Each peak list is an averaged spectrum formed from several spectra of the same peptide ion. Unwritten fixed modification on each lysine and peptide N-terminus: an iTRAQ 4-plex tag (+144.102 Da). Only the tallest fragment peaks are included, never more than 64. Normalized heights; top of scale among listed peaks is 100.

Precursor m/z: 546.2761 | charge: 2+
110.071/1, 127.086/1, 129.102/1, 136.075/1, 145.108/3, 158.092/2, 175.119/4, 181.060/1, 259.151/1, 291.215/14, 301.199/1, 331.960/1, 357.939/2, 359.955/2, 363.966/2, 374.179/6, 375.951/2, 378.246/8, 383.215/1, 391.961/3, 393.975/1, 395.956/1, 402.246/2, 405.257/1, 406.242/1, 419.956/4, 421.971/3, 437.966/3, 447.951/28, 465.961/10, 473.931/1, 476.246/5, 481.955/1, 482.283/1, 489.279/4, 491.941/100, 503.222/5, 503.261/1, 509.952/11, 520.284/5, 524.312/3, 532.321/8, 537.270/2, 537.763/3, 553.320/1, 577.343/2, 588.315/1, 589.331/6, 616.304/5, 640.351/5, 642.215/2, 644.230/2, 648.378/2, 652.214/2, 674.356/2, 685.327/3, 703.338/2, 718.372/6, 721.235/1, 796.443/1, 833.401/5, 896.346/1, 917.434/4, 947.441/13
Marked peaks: y1 (175.119), y4 (476.246), y5 (589.331), y6 (718.372), y7 (833.401), b1 (259.151), b2 (374.179), b3 (503.222), b4 (616.304), b5 (703.338), b7 (917.434), y1-17 (158.092), b5-18 (685.327), a4 (588.315), parent-18^2+ (537.270), parent-17^2+ (537.763), cleaved tag (145.108)
Sequences that fit:
* NDEISVDR (confidence 99%)
PTMs: only the fixed ones; Monoisotopic mass: 1090.5377 Da; Cleavages seen: 6 of 7

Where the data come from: The sample material stems from Plasmodium falciparum. Tandem mass spectra were obtained by HCD.